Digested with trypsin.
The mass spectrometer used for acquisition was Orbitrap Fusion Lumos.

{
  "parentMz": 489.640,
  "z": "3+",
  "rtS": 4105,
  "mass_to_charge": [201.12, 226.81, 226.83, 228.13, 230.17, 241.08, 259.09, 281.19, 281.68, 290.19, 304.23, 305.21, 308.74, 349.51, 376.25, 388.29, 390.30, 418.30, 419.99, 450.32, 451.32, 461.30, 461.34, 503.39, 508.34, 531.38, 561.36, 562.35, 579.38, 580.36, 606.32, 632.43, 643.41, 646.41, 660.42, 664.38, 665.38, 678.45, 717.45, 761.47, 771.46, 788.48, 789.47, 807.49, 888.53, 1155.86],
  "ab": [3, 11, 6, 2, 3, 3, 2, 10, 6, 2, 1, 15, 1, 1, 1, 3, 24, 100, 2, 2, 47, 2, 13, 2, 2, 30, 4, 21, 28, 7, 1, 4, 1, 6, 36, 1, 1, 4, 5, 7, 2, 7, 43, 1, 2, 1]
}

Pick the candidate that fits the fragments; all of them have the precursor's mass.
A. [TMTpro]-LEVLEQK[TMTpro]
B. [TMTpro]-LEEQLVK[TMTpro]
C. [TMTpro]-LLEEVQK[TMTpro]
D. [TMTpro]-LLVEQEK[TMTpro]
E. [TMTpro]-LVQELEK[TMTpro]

Candidate C, [TMTpro]-LLEEVQK[TMTpro]. The number of matched b and y ions is 6 for A, 2 for B, 10 for C, 4 for D and 3 for E.

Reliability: 99%
What each peak is: 418.30 is b1, 451.32 is y1, 789.47 is b4, 660.42 is b3, 531.38 is b2, 579.38 is y2, 390.30 is a1, 562.35 is y2-17, 305.21 is cleaved tag, 761.47 is a4, 281.68 is y2-17^2+, 632.43 is a3, 561.36 is y2-18, 678.45 is y3, 241.08 is int(EE-18), 888.53 is b5, 290.19 is y2^2+, 228.13 is int(VQ), 259.09 is int(EE), 503.39 is a2, 771.46 is b4-18, 807.49 is y4